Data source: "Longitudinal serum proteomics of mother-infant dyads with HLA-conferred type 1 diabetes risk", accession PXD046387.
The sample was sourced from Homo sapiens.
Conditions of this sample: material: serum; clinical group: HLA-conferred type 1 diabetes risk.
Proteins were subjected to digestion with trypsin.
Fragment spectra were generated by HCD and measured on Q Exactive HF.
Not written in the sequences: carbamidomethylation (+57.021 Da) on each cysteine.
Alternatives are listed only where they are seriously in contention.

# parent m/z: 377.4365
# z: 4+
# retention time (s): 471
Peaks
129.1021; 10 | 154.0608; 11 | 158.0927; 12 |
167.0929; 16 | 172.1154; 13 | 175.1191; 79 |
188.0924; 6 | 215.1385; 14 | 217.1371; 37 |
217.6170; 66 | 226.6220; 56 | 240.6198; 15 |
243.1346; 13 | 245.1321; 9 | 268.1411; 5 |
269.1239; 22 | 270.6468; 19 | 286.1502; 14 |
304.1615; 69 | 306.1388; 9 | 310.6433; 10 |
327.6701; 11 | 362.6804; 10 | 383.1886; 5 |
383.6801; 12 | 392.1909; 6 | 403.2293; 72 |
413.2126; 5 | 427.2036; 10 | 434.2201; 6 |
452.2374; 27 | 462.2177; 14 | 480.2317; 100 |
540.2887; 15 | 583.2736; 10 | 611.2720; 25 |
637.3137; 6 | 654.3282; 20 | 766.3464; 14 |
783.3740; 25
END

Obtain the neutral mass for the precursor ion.
Computed: 1505.717 Da. Method: (m/z − 1.00728) × 4.

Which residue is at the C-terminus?
R, that is, arginine.

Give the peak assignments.
175.12	y1
304.16	y2
403.23	y3
540.29	y4
270.65	y4 2+
654.33	y5
327.67	y5 2+
783.37	y6
392.19	y6 2+
286.15	b2
480.23	b4
240.62	b4 2+
611.27	b5
306.14	b5 2+
362.68	b6 2+
427.20	b7 2+
158.09	y1-NH3
766.35	y6-NH3
383.19	y6-H2O 2+
383.68	y6-NH3 2+
268.14	b2-H2O
269.12	b2-NH3
462.22	b4-H2O
452.24	a4
583.27	a5
215.14	internal LE-CO
217.14	internal ML-CO
243.13	internal LE
245.13	internal ML

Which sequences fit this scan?
1) ERGHMLENHVER | 99%

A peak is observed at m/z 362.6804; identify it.
m/z 362.6804 is labelled b6 2+, which refers to the first 6 residues (ERGHML), charge 2+.

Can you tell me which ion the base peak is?
The signal at m/z 480.2317 is annotated b4: the first 4 residues (ERGH), charge 1+.

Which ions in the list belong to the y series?
y1, y2, y3, y4, y5 and y6.